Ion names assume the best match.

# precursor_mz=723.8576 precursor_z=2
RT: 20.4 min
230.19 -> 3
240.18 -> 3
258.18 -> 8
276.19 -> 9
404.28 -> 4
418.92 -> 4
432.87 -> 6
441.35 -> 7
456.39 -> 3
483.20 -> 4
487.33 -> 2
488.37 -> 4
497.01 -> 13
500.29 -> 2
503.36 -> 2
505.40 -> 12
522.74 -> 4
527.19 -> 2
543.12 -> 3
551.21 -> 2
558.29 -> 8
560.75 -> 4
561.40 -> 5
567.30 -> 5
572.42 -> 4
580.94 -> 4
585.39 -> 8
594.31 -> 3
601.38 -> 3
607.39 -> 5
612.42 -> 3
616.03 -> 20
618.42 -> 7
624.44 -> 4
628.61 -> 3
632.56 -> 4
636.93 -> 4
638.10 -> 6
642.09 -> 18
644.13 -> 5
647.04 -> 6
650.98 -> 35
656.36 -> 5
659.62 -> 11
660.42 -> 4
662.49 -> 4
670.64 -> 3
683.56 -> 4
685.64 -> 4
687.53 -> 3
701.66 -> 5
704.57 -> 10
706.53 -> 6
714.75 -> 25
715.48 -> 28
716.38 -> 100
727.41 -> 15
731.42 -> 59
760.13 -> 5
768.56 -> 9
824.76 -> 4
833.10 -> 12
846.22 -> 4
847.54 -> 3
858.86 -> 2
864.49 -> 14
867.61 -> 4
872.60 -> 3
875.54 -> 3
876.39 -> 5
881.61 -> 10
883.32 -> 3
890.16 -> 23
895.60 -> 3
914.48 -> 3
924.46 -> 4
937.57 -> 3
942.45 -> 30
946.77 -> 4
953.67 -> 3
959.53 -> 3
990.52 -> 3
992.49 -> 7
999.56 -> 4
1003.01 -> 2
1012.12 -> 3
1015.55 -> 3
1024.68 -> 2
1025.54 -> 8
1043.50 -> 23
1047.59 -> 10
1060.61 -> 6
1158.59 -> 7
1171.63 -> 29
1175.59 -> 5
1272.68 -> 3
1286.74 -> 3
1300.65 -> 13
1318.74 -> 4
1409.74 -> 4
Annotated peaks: 258.18 [y2-H2O], 276.19 [y2], 404.28 [y3], 487.33 [y4-H2O], 505.40 [y4], 558.29 [y9²⁺], 601.38 [b5], 616.03 [y10²⁺], 650.98 [b11²⁺], 714.75 [parent-H2O²⁺], 716.38 [b6], 731.42 [y6], 914.48 [a8], 924.46 [b8-H2O], 942.45 [b8], 959.53 [y8], 1015.55 [a9], 1025.54 [b9-H2O], 1043.50 [b9], 1171.63 [b10], 1272.68 [a11], 1300.65 [b11]
Suggested sequence: SEDRLDPETKEK 99%
Calculated monoisotopic mass: 1445.6998 Da; Matched intensity: 48%; Bond coverage: 9 of 11; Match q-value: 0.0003; Precursor neutral mass: 1445.701 Da; Stretches of unproven order: S1-E2, P7-E8

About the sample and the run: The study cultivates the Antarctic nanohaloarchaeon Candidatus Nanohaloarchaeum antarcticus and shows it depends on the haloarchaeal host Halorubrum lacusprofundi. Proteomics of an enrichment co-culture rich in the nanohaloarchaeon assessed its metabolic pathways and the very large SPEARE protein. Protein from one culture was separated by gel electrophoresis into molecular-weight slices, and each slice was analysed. Recorded for this sample: run type: fraction series; organism: Candidatus Nanohaloarchaeum antarcticus with Halorubrum lacusprofundi (enrichment co-culture); material: cells (whole cell protein extract); extract: SDS-PAGE gel slice, in-gel trypsin digest; fraction: gel slice 52-95 kDa. Digestion was done with trypsin. MS used: Orbitrap Fusion Lumos. Low-resolution MS/MS; allow 0.5 m/z on fragment masses.